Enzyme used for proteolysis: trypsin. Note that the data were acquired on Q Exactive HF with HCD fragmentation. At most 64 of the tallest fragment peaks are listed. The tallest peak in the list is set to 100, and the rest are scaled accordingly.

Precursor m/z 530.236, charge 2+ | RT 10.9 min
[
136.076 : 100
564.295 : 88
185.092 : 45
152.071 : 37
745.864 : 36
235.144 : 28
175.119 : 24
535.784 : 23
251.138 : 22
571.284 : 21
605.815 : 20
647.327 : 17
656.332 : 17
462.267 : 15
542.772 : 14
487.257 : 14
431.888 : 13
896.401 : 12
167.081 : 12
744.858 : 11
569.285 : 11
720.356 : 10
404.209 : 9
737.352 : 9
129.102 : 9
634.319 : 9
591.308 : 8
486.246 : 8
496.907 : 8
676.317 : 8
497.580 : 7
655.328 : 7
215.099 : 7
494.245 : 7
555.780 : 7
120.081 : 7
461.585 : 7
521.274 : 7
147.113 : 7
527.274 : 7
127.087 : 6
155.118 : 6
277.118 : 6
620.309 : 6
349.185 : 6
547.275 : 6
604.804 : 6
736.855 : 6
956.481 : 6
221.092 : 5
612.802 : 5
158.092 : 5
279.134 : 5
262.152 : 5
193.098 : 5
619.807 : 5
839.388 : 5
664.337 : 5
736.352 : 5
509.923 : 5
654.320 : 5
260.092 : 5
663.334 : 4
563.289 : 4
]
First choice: YGYEEAAEK
Certainty: very strong
Also possible: none
Modifications: none
Chemical formula: C47H66N10O18
Intensity explained: 18%
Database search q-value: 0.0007
Matched peaks:
[
136.076 : 100 <immonium Y>
564.295 : 88 <?>
185.092 : 45 <?>
152.071 : 37 <?>
745.864 : 36 <?>
235.144 : 28 <?>
175.119 : 24 <?>
535.784 : 23 <?>
251.138 : 22 <?>
571.284 : 21 <?>
605.815 : 20 <?>
647.327 : 17 <?>
656.332 : 17 <?>
462.267 : 15 <?>
542.772 : 14 <?>
487.257 : 14 <?>
431.888 : 13 <?>
896.401 : 12 <y8>
167.081 : 12 <?>
744.858 : 11 <?>
569.285 : 11 <?>
720.356 : 10 <?>
404.209 : 9 <?>
737.352 : 9 <?>
129.102 : 9 <y1-H2O>
634.319 : 9 <?>
591.308 : 8 <?>
486.246 : 8 <?>
496.907 : 8 <?>
676.317 : 8 <y6>
497.580 : 7 <?>
655.328 : 7 <?>
215.099 : 7 <?>
494.245 : 7 <?>
555.780 : 7 <?>
120.081 : 7 <?>
461.585 : 7 <?>
521.274 : 7 <?>
147.113 : 7 <y1>
527.274 : 7 <?>
127.087 : 6 <?>
155.118 : 6 <?>
277.118 : 6 <?>
620.309 : 6 <?>
349.185 : 6 <?>
547.275 : 6 <y5>
604.804 : 6 <?>
736.855 : 6 <?>
956.481 : 6 <?>
221.092 : 5 <b2>
612.802 : 5 <?>
158.092 : 5 <?>
279.134 : 5 <?>
262.152 : 5 <?>
193.098 : 5 <a2>
619.807 : 5 <?>
839.388 : 5 <?>
664.337 : 5 <?>
736.352 : 5 <?>
509.923 : 5 <?>
654.320 : 5 <?>
260.092 : 5 <?>
663.334 : 4 <?>
563.289 : 4 <?>
]